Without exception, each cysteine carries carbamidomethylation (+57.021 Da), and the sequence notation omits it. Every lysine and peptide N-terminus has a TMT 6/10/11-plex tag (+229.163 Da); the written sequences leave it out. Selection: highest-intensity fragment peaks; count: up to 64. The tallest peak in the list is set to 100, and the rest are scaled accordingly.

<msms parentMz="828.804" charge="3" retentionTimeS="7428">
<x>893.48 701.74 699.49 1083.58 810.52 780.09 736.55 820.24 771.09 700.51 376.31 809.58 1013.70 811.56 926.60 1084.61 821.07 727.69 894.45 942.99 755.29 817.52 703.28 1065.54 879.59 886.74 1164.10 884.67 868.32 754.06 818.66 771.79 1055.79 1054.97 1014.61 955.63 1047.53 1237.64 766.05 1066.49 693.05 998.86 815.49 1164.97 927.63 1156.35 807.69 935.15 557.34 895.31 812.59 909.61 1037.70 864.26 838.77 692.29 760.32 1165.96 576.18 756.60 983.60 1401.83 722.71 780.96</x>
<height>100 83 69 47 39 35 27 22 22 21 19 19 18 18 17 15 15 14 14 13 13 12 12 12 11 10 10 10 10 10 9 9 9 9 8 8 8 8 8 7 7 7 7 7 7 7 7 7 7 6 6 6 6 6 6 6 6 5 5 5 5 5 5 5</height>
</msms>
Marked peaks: 376.31 = y1; 699.49 = y4; 700.51 = y4 M+1; 701.74 = y11(2+); 736.55 = b12(2+); 755.29 = b5; 756.60 = y12-H2O(2+); 771.09 = b13-H2O(2+); 780.09 = b13(2+); 810.52 = y5-NH3; 811.56 = y5-NH3 M+1; 884.67 = b15-H2O(2+); 893.48 = b15(2+); 909.61 = y6-NH3; 926.60 = y6; 927.63 = y6 M+1; 955.63 = b7; 1013.70 = y7; 1014.61 = y7 M+1; 1037.70 = y18-H2O(2+); 1054.97 = b18(2+); 1065.54 = b8-H2O; 1083.58 = b8; 1084.61 = b8 M+1; 1237.64 = b10; 1401.83 = y11
Top candidate: YSFGALSQPGPHSVQPLLK
Estimated confidence: 0.99
Modifications: only the fixed ones
Formula: C110[13C]8H184N26[15N]2O30
Calculated monoisotopic mass: 2483.3942 Da
Share of listed intensity explained: 65%
Bond coverage: 8 of 18
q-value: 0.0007
Order not fixed by the main ion series: Y1-A5, L6-S7, P9-G10, P11-H12, V14-Q15, P16-L18

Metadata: Sampled organism(s): Homo sapiens. The protease used was trypsin. The peptide ions were fragmented by CID; the mass spectrometer was Orbitrap Fusion. Fragment m/z values are accurate only to about 0.5.